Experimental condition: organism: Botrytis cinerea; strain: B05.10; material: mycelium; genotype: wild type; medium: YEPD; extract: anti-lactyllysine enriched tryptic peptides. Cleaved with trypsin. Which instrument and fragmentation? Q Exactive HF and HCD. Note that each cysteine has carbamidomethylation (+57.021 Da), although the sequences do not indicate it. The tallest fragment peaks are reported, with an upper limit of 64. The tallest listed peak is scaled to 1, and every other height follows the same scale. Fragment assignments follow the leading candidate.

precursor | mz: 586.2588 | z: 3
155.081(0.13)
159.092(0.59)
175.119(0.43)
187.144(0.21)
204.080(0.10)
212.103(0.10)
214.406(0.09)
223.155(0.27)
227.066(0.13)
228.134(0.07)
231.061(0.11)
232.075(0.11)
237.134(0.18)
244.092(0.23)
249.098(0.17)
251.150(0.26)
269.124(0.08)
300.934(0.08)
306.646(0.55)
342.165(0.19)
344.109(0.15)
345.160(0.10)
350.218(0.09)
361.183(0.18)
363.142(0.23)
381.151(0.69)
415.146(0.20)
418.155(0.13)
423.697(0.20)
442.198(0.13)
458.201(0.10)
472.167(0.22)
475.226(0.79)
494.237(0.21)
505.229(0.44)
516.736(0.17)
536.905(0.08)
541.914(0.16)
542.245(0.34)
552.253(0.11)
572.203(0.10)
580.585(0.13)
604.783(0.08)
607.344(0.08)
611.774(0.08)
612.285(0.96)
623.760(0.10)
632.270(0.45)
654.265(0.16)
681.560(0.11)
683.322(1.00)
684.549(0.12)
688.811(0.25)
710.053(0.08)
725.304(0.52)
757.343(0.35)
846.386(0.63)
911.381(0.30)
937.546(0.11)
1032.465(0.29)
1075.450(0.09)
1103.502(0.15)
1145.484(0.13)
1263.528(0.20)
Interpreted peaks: [(683.322, "y6"), (612.285, "y5"), (475.226, "y4"), (381.151, "b3"), (846.386, "y7"), (159.092, "imm W"), (306.646, "y5++"), (725.304, "b6"), (632.270, "y10++"), (505.229, "y12+++"), (175.119, "y1"), (757.343, "y12++"), (911.381, "b7"), (1032.465, "y8"), (223.155, "int HI-CO"), (251.150, "int HI"), (688.811, "y11++"), (244.092, "b2"), (363.142, "b3-H2O"), (494.237, "b4"), (1263.528, "y10"), (423.697, "y7++"), (342.165, "y6++"), (361.183, "y3"), (516.736, "y8++"), (654.265, "b5"), (1103.502, "y9"), (1145.484, "b9"), (580.585, "p-NH3+++"), (418.155, "int CAW"), (227.066, "b2-NH3"), (232.075, "int CA"), (552.253, "y9++"), (458.201, "y4-NH3"), (623.760, "y10-NH3++"), (345.160, "int ICA"), (204.080, "int CA-CO")]
Leading candidate: DQHICAWYAHNGER (0.99)
Molecular formula: C75H105N25O23S
Calculated mass: 1755.7536 Da
Mass error: +0.6 ppm
Bond coverage: 11 of 13
Order not fixed by the main ion series: D1-Q2, G12-E13